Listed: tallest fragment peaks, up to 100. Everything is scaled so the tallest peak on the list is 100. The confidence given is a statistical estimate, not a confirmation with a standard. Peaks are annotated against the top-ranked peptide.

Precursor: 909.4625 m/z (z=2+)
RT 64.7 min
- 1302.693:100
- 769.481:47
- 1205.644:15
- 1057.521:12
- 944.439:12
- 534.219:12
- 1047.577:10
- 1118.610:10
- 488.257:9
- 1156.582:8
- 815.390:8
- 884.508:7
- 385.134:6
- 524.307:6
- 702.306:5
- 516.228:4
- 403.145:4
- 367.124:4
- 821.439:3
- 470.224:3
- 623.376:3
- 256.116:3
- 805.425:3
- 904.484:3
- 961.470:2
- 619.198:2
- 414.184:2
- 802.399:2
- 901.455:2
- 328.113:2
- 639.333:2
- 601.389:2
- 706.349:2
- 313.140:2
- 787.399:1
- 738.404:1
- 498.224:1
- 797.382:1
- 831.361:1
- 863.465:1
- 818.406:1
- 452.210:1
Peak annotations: 601.389 y5, 769.481 y7, 884.508 y8, 1047.577 y9, 1118.610 y10, 1205.644 y11, 1302.693 y12, 403.145 b4, 516.228 b5, 328.113 b3-H2O, 385.134 b4-H2O, 498.224 b5-H2O, 524.307 PAIEL internal, 534.219 PSAYD internal, 623.376 PAIELV internal
Sequence: EDTGLPSAYDPAIELVK 0.99
PTMs: none; Theoretical neutral mass: 1816.9095 Da; Explained intensity: 70%; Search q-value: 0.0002; Taxon: Chlamydomonas reinhardtii; Order not fixed by the main ion series: E1-G4, P11-A12, I13-K17

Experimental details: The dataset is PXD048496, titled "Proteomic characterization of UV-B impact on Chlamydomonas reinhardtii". The sample was sourced from Chlamydomonas reinhardtii. Experimental condition: material: cells, membrane-enriched pellet; treatment: UV-B; time: 16 h; medium: High Salt Medium. enzyme=trypsin. What were the spectra measured on? Q Exactive HF.